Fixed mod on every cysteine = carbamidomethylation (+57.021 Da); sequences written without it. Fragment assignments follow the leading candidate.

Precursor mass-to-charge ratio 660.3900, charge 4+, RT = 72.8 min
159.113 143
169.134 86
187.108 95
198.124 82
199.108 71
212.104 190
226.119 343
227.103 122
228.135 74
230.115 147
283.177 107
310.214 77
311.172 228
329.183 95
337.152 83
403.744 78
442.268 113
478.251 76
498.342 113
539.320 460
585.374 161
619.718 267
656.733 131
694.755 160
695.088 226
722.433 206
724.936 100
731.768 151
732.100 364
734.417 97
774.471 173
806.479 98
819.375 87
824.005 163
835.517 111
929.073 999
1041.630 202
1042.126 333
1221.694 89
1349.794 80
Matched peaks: 929.073 (y16++), 226.119 (int(PQ)), 1042.126 (y18++ iso1), 619.718 (y16+++), 311.172 (b4-H2O), 695.088 (y18+++ iso1), 722.433 (y6), 1041.630 (y18++), 212.104 (b3-H2O), 774.471 (y13++), 824.005 (y14++), 585.374 (y5), 694.755 (y18+++), 230.115 (b3), 159.113 (int(SV-CO)), 227.103 (int(Q(deam)P)), 498.342 (y4), 835.517 (y7), 724.936 (y12++), 187.108 (int(SV)), 329.183 (b4), 1221.694 (y10), 198.124 (int(PQ-CO)), 1349.794 (y11), 310.214 (int(PLV)), 199.108 (int(Q(deam)P-CO))
Candidate peptides:
1. AASVVQ(deam)PQPLVVVKEEKIHSPIIR 50%
2. AASVVQPQ(deam)PLVVVKEEKIHSPIIR 25%
3. AASVVQPQPLVVVKEEKIHSPIIR via the M+1 peak 20%
Protein match: Bromodomain-containing protein 4 (BRD4, O60885)
Position in protein: 1098-1121
Observed mass: 2637.531 Da

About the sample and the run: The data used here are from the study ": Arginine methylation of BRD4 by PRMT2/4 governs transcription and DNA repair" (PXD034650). Taxonomy: Homo sapiens. Conditions of this sample: strain: HEK293T; material: Myc-BRD4 immunoprecipitate gel band; genotype: overexpression of Myc-BRD4. Protease for the digest: trypsin. Run on Orbitrap Fusion Lumos, fragmented with HCD.